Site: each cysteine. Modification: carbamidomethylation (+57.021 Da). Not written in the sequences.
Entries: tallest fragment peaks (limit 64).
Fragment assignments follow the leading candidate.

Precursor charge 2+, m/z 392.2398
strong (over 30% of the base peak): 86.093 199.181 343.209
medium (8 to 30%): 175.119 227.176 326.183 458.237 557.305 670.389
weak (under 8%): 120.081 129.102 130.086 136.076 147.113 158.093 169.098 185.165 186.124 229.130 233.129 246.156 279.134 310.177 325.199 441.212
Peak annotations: 175.12 y1; 246.16 y2; 343.21 y3; 458.24 y4; 557.31 y5; 670.39 y6; 227.18 b2; 158.09 y1-17; 229.13 y2-17; 325.20 y3-18; 326.18 y3-17; 441.21 y4-17; 199.18 a2; 169.10 int PA
Likeliest peptide: LLVDPAR
Confidence: very high
Not ruled out: none
Mods: none; Formula: C35H62N10O10; Backbone bonds with an ion: 6 of 6; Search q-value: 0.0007; Protein match: Armadillo repeat-containing domain-containing protein (g.29960, A0A1B6GD36)

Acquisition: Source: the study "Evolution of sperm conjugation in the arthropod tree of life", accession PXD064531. Experimental condition: organism: Cuerna striata; material: spermatostyles (pooled from several males); extract: SDS-PAGE gel slice, in-gel tryptic digest; fraction: gel slice 2. Cleavage enzyme: trypsin. Analysis was carried out on Orbitrap Fusion Lumos.